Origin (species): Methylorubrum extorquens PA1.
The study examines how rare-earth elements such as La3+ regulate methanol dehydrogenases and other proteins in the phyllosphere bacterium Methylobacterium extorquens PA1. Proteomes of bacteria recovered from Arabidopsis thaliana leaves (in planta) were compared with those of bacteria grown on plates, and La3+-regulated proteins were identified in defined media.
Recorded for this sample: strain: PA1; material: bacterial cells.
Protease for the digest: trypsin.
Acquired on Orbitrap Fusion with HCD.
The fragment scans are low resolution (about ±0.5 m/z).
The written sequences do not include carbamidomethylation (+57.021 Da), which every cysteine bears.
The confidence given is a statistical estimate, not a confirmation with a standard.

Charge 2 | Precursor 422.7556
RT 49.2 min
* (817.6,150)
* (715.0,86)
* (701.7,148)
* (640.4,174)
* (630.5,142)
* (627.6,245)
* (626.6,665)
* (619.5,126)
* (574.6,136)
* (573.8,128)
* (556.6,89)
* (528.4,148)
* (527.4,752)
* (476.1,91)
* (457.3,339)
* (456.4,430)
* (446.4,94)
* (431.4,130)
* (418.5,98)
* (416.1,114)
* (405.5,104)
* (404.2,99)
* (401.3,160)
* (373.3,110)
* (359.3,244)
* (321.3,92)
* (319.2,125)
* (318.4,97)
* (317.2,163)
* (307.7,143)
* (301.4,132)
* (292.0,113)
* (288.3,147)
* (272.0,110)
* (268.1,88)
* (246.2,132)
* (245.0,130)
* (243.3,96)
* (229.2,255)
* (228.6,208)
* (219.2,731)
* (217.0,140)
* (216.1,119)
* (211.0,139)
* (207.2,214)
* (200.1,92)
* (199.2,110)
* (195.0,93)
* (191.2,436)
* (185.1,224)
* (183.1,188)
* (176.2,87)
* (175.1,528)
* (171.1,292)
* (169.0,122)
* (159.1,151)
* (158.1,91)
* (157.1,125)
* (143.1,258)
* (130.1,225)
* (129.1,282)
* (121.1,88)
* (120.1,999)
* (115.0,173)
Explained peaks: 175.1: y1 | 246.2: y2 | 359.3: y3 | 456.4: y4 | 527.4: y5 | 626.6: y6 | 219.2: b2 | 191.2: a2 | 528.4: y5 13C | 627.6: y6 13C
Top candidate: FAVAPLAR, 99%
Modified residues: none
Formula: C40H65N11O9
Monoisotopic mass: 843.4967 Da
Error: -0.0 ppm
Share of listed intensity explained: 33%
Cleavages seen: 6 of 7
Protein match: Adenine deaminase (ade, A0AAX3WAQ3)
Protein positions: 9-16
Precursor neutral mass: 843.497 Da